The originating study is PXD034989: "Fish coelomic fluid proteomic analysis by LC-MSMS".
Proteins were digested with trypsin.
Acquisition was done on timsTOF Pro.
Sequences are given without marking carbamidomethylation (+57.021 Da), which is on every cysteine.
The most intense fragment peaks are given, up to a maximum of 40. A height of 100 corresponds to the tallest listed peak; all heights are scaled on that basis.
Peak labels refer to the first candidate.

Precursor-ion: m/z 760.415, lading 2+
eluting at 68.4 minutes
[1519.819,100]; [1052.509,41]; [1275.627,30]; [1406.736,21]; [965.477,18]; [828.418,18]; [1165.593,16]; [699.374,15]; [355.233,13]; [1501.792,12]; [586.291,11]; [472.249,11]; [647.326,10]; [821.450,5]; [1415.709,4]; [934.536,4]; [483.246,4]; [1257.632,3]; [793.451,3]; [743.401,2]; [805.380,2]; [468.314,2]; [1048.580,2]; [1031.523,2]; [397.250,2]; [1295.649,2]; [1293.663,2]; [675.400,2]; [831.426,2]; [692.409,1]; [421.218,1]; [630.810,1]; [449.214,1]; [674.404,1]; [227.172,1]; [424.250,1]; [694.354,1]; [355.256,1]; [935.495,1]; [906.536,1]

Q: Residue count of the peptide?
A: It has 13 residues.

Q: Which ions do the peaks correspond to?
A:
| m/z | ion |
|---|---|
| 692.409 | y6 |
| 821.450 | y7 |
| 1165.593 | y10 |
| 1293.663 | y11 |
| 647.326 | y11++ |
| 1406.736 | y12 |
| 227.172 | b2 |
| 355.233 | b3 |
| 699.374 | b6 |
| 828.418 | b7 |
| 965.477 | b8 |
| 483.246 | b8++ |
| 675.400 | y6-NH3 |
| 1275.627 | y11-H2O |
| 424.250 | b4-H2O |
| 1519.819 | parent |

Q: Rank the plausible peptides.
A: LIQSEQEHIPLGR
ID confidence: almost certain
Other contenders: -